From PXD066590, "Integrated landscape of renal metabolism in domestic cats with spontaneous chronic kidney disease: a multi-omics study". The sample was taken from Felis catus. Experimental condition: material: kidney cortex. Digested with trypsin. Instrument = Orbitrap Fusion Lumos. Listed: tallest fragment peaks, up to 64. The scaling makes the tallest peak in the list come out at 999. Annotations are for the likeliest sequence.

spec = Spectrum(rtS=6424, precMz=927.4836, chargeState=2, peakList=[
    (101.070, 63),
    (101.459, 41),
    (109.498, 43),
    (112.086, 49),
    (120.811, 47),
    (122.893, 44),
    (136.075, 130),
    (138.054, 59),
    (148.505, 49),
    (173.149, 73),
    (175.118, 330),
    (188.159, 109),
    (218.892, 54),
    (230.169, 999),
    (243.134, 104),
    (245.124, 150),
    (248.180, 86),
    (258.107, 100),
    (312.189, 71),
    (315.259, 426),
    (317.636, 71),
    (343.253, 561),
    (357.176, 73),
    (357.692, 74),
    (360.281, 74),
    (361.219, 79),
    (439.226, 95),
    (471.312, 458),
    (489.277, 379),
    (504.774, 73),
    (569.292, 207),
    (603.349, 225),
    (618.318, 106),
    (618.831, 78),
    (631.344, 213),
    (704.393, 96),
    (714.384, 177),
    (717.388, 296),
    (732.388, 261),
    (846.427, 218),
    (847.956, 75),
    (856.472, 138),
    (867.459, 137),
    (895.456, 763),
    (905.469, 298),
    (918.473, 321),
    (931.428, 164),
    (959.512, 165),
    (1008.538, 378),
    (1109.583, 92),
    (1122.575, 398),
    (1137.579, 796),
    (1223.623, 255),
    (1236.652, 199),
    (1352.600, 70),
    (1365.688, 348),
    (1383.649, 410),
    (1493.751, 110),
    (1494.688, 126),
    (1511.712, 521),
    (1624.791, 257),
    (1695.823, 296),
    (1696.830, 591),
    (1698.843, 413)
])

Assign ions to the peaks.
175.12,y_1
361.22,y_3
489.28,y_4
618.32,y_5
717.39,y_6
846.43,y_7
959.51,y_8
1122.58,y_9
1223.62,y_10
1383.65,y_11
1511.71,y_12
343.25,b_1
471.31,b_2
631.34,b_3
732.39,b_4
895.46,b_5
1008.54,b_6
1137.58,b_7
1236.65,b_8
1365.69,b_9
1493.75,b_10
245.12,y_2-NH3
1494.69,y_12-NH3
714.38,b_4-H2O
315.26,a_1
603.35,a_3
704.39,a_4
867.46,a_5
1109.58,a_7
918.47,precursor-H2O^2+
243.13,internal IE
258.11,internal EQ
357.18,internal VEQ
101.07,imm(Q)
112.09,imm(R-NH3)
136.08,imm(Y)
230.17,tag ion

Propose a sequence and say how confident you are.
[+229.1629]-LQC[+57.0215]TYIEVEQVSR
Probability: 99%

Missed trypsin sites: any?
The peptide contains none.

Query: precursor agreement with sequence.
theoretical_mz=927.4851; error=-1.6 ppm.